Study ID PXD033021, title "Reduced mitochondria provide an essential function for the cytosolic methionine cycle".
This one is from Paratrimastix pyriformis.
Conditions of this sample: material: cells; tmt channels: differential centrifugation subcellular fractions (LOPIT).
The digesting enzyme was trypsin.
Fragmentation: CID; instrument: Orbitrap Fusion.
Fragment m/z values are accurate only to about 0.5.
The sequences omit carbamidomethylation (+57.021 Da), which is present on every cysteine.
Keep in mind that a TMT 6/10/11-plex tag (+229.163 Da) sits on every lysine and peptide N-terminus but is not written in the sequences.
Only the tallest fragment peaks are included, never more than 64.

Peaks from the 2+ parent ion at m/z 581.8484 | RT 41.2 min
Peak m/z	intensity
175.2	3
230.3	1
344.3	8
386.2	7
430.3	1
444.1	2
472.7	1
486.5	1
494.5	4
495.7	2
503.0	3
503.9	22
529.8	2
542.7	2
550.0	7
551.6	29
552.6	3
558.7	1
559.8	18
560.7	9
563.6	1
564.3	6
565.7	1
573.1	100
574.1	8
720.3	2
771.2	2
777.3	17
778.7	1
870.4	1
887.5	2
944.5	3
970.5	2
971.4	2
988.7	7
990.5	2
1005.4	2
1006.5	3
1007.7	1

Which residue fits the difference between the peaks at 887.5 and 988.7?
The residue matching the gap of 101.2 is threonine (T), residue mass 101.0.

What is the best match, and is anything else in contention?
RGPTFVTR 0.95

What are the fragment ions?
prec-H2O^2+ 573.1, y7 777.3, b1 386.2, b7 988.7, y1 175.2, b6 887.5, b7-H2O 970.5

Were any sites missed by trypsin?
1, after R1.